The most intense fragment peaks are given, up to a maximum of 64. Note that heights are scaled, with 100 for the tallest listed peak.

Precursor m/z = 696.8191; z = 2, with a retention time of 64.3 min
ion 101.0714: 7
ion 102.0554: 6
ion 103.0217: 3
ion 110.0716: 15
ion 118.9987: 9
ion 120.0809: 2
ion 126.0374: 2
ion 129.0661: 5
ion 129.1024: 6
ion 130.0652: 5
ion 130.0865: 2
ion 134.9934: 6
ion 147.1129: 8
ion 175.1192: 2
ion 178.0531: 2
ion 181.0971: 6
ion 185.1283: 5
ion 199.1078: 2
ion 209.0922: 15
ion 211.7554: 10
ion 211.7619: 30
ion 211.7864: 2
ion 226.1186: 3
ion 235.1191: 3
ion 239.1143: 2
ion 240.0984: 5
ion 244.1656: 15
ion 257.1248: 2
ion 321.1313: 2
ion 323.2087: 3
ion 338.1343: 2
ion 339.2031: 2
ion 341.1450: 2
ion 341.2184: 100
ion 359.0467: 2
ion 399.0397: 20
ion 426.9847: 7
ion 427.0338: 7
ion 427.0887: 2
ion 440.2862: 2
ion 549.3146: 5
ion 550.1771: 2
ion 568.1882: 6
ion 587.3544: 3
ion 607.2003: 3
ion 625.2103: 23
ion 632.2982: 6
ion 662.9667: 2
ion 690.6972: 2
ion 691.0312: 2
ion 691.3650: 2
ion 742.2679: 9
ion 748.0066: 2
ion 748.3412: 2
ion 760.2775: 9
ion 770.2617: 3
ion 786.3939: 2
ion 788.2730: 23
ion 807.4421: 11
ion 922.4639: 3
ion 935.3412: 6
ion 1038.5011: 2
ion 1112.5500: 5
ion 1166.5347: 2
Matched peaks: 147.1129 [y1 +K]; 244.1656 [y2 +P]; 341.2184 [y3 +P]; 440.2862 [y4 +V]; 587.3544 [y5 +F]; 807.4421 [y7 +GY]; 922.4639 [y8 +D]; 1166.5347 [y10 +ED]; 632.2982 [y11++ +P]; 129.1024 [y1-H2O]; 130.0865 [y1-NH3]; 323.2087 [y3-H2O]; 209.0922 [b2-H2O]; 338.1343 [b3-H2O]; 568.1882 [b5-H2O]; 625.2103 [b6-H2O]; 788.2730 [b7-H2O]; 935.3412 [b8-H2O]; 102.0554 [a1]; 199.1078 [a2]; 120.0809 [imm. F]
What it could be:
1. EPEDDGYFVPPK - 99%
Calculated monoisotopic mass: 1391.6245 Da; Species: Homo sapiens

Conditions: Sample from Homo sapiens. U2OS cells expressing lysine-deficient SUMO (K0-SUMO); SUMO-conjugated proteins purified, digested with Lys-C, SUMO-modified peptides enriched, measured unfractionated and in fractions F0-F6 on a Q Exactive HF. Experimental condition: strain: U2OS; material: cells; extract: SUMO-modified peptides enriched; method: Q Exactive HF, unfractionated; fraction: unfractionated. The fragmentation method was HCD.